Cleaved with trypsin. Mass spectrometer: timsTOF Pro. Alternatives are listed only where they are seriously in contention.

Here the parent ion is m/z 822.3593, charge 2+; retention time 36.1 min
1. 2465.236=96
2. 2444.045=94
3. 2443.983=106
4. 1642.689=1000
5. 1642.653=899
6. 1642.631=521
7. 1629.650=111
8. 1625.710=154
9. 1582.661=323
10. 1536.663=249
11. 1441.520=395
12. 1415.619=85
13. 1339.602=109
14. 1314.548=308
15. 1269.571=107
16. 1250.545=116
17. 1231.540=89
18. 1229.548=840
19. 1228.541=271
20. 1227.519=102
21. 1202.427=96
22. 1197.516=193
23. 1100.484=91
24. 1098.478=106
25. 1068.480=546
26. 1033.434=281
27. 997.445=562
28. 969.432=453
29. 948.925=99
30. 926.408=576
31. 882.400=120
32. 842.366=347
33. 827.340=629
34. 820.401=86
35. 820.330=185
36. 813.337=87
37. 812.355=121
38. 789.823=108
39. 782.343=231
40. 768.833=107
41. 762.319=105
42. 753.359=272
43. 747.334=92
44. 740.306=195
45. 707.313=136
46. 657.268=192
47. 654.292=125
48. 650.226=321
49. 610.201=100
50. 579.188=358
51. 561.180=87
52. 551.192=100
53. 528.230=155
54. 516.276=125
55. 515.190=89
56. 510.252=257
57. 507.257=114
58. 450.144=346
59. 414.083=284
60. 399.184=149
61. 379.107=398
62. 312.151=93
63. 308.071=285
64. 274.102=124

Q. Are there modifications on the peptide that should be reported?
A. Yes. Present: oxidation on M10 and carbamidomethylation on C11.

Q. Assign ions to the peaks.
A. [(507.257, "y(4)"), (654.292, "y(5)"), (753.359, "y(6)"), (882.400, "y(7)"), (969.432, "y(8)"), (1098.478, "y(9)"), (1227.519, "y(10)"), (1314.548, "y(11)"), (707.313, "y(12)(2+)"), (1250.545, "y(11)-CH4SO"), (312.151, "b(3)-H2O"), (399.184, "b(4)-H2O"), (528.230, "b(5)-H2O"), (657.268, "b(6)-H2O")]

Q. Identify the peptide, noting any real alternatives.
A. ETVSEESEVM(ox)C(cam)LSK
Confidence in the match: very high, 99%

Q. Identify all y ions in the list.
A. y4, y5, y6, y7, y8, y9, y10, y11 and y12.

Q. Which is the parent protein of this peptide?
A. Tr-type G domain-containing protein (GSONMT00053315001, A0A060XSZ2, Oncorhynchus mykiss), residues 642 to 655; it is shared, with other genes numbering 8.